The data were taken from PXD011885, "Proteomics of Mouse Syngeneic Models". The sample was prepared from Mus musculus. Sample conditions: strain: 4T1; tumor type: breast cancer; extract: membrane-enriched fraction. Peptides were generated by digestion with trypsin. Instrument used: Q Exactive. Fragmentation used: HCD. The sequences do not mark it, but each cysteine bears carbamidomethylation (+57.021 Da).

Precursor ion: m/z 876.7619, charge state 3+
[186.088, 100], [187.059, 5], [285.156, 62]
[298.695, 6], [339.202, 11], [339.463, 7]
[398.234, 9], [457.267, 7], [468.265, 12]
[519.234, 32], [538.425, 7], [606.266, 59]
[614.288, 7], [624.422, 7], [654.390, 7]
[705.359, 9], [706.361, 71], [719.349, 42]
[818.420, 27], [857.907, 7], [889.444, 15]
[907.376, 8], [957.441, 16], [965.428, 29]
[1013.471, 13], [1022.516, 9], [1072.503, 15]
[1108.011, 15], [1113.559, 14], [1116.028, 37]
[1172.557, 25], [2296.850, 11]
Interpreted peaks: 519.234 [y(4)], 606.266 [y(5)], 719.349 [y(6)], 818.420 [y(7)], 889.444 [y(8)], 1113.559 [y(10)], 614.288 [y(11) 2+], 857.907 [y(15) 2+], 965.428 [y(17) 2+], 1072.503 [y(19) 2+], 1116.028 [y(20) 2+], 1172.557 [y(21) 2+], 186.088 [b(2)], 285.156 [b(3)], 398.234 [b(4)], 1013.471 [y(18)-NH3 2+]
Best match: GQVLSTINTNQMNNSHAVISPCSR, 99%
Theoretical neutral mass: 2627.2544 Da
Mass error: +3.6 ppm
Matched intensity: 70%
Backbone bonds with an ion: 13 of 23
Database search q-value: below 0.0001
Protein: Transducin beta-like protein 2 (Tbl2, Q9R099)
Location: 215-238
Taxon: Mus musculus
Observed mass: 2627.264 Da